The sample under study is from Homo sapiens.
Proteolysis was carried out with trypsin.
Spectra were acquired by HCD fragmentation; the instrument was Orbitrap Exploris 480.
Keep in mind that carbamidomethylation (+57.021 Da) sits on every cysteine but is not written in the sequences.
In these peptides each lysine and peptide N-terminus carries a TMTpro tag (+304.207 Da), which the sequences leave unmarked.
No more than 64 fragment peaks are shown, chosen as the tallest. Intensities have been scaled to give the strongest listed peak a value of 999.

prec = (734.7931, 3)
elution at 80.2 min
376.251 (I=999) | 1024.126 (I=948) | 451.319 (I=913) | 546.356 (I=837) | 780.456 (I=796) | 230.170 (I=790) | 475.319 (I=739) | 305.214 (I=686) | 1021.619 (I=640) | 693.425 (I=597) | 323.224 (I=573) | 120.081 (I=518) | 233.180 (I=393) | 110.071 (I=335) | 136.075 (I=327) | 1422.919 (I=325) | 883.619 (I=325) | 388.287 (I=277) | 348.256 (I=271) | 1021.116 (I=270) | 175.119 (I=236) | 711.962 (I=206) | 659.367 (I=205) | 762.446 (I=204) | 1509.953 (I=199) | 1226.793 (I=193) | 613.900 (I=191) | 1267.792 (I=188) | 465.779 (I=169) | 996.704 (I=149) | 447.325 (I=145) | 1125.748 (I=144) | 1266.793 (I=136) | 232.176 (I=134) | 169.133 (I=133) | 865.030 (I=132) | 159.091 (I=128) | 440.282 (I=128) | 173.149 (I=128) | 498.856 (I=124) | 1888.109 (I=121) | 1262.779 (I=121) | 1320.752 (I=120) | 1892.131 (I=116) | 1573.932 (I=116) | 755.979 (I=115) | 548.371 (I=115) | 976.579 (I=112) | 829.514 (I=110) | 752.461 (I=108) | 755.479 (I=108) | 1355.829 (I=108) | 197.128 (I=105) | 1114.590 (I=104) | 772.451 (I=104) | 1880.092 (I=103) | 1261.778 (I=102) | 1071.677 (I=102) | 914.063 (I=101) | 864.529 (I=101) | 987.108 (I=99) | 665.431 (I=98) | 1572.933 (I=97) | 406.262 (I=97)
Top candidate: AVAFSPVTELKK - very high, 99%
Molecular formula: C84[13C]21H175N17[15N]6O26
Share of listed intensity explained: 56%
Bonds covered: 10 of 11
Assignments:
| m/z | ion |
|---|---|
| 120.081 | imm. F |
| 169.133 | internal PV-CO |
| 197.128 | internal PV |
| 305.214 | cleaved tag |
| 348.256 | a1 |
| 376.251 | b1 |
| 447.325 | a2 |
| 451.319 | y1 |
| 475.319 | b2 |
| 498.856 | y3++ |
| 546.356 | b3 |
| 613.900 | y5++ |
| 665.431 | a4 |
| 693.425 | b4 |
| 711.962 | y7++ |
| 752.461 | a5 |
| 755.479 | y8++ |
| 755.979 | y8++ isotope |
| 762.446 | b5-H2O |
| 780.456 | b5 |
| 864.529 | y10++ |
| 865.030 | y10++ isotope |
| 883.619 | y2 |
| 914.063 | y11++ |
| 976.579 | b7 |
| 996.704 | y3 |
| 1125.748 | y4 |
| 1226.793 | y5 |
| 1422.919 | y7 |
| 1509.953 | y8 |